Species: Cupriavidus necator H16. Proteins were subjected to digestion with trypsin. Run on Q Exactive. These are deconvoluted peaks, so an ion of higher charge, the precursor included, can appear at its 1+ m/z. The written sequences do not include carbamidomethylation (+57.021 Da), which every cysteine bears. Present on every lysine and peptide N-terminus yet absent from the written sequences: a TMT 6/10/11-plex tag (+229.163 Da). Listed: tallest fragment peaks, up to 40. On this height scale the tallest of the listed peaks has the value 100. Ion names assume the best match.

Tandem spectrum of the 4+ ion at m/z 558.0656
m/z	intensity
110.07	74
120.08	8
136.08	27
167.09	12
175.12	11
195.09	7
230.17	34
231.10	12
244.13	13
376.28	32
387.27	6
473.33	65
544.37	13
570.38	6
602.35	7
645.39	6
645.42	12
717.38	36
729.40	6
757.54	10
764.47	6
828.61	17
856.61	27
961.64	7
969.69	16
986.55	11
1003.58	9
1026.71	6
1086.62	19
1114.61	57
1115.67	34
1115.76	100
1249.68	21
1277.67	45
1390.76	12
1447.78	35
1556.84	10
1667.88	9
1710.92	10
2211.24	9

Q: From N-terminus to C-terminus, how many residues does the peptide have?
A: 16 residues long.

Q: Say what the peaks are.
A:
imm. H: 110.07
imm. Y: 136.08
internal-GH-CO: 167.09
internal-GH: 195.09
tag ion: 230.17
y_1+: 376.28
y_2+: 473.33
y_3+: 544.37
b_3+: 602.35
y_4+: 645.42
b_4+: 717.38
y_5-H2O+: 764.47
b_7+: 986.55
a_8+: 1086.62
b_8+: 1114.61
a_9+: 1249.68
b_9+: 1277.67
b_10+: 1390.76
b_11+: 1447.78
b_13-H2O+: 1667.88

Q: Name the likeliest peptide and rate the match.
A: TRDDLVGQYIGHTAPK, near certain, 99%

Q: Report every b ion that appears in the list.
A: b3, b4, b7, b8, b9, b10 and b11.